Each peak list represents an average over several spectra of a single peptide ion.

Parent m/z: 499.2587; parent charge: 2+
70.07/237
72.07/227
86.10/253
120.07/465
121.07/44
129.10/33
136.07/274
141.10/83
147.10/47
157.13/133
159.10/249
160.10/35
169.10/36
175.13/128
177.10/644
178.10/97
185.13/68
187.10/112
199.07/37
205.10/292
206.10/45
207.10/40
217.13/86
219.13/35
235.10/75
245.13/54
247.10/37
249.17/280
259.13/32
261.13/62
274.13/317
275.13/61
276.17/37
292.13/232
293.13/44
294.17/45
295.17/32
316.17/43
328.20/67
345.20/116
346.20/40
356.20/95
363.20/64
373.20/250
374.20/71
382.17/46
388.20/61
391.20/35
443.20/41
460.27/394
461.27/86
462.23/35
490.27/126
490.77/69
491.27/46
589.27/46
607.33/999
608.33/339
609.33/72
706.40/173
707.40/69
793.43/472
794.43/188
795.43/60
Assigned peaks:
- 175.13: y1+ +R
- 276.17: y2+ +T
- 373.20: y3+ +P
- 460.27: y4+ +S
- 607.33: y5+ +F
- 706.40: y6+ +V
- 793.43: y7+ +S
- 205.10: b2+ +GF
- 292.13: b3+ +S
- 391.20: b4+ +V
- 157.13: y1-H2O+
- 259.13: y2-NH3+
- 356.20: y3-NH3+
- 443.20: y4-NH3+
- 589.27: y5-H2O+
- 187.10: b2-H2O+
- 274.13: b3-H2O+
- 177.10: a2+
- 363.20: a4+
- 490.27: prec-H2O++
- 70.07: imm. P
- 72.07: imm. V
- 120.07: imm. F
- 374.20: y3+ iso1
- 461.27: y4+ iso1
- 608.33: y5+ iso1
- 707.40: y6+ iso1
- 794.43: y7+ iso1
Proposed sequence: GFSVFSPTR (very strong)
Chemical formula: C46H68N12O13; Share of listed intensity explained: 69%; Source protein: Cytochrome P450 4A2 (Cyp4a2, P20816); Protein's organism: Rattus norvegicus; Residues the ladder does not order: G1-F2

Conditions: Source organism: Rattus norvegicus. MS2 fragmentation method: CID. MS2 resolution: low (0.5 m/z tolerance).